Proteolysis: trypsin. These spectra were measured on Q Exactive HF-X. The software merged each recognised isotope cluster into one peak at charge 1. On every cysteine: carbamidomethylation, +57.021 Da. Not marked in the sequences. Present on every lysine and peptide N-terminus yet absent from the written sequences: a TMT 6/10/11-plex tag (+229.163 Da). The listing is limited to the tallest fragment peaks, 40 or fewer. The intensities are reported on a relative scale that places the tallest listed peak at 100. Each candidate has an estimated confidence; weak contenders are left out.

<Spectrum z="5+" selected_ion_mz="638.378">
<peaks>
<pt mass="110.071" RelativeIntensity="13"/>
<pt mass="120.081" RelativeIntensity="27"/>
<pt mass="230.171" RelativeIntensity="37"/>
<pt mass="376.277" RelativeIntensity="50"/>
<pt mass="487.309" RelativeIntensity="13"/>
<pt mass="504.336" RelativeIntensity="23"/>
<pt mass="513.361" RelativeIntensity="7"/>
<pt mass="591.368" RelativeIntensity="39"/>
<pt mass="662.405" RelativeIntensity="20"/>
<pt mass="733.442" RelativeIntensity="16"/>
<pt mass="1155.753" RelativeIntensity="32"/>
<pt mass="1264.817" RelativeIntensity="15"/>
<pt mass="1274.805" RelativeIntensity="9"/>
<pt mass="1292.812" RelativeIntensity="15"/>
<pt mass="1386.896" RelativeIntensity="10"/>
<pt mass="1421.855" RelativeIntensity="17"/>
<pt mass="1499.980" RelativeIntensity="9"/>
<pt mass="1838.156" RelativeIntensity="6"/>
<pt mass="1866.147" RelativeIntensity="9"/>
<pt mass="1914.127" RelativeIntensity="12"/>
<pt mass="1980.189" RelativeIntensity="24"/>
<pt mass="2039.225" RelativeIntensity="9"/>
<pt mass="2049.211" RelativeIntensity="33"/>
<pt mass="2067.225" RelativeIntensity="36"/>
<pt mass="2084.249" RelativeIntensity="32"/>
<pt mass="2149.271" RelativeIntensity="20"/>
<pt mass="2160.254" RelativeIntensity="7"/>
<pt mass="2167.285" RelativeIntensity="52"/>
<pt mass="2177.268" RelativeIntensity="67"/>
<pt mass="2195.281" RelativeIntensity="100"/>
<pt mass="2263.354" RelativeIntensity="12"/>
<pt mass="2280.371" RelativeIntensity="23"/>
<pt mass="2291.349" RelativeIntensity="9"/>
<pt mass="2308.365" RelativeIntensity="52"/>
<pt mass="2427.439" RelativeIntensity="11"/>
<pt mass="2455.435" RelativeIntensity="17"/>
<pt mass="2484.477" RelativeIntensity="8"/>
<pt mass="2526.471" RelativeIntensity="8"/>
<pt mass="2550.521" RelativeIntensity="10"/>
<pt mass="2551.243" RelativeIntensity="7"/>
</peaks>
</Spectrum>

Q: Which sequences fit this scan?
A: ALVIGKDHESKNSQLFAASQK (99%)

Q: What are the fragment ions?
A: {"110.071": "immonium H", "120.081": "immonium F", "230.171": "tag ion", "376.277": "y1", "487.309": "y2-17", "504.336": "y2", "513.361": "b3", "591.368": "y3", "662.405": "y4", "733.442": "y5", "1155.753": "b7", "1264.817": "a8", "1274.805": "b8-18", "1292.812": "b8", "1421.855": "b9", "1838.156": "a11", "1866.147": "b11", "1980.189": "b12", "2039.225": "a13", "2049.211": "b13-18", "2067.225": "b13", "2167.285": "a14", "2177.268": "b14-18", "2195.281": "b14", "2280.371": "a15", "2291.349": "b15-17", "2308.365": "b15", "2427.439": "a16", "2455.435": "b16", "2526.471": "b17"}

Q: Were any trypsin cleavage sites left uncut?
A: 2 missed, following K6 and K11.

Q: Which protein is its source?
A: Chromodomain Y-like protein (CDYL, Q9Y232), residues 152 to 172.

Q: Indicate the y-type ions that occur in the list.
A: y1, y2, y3, y4 and y5.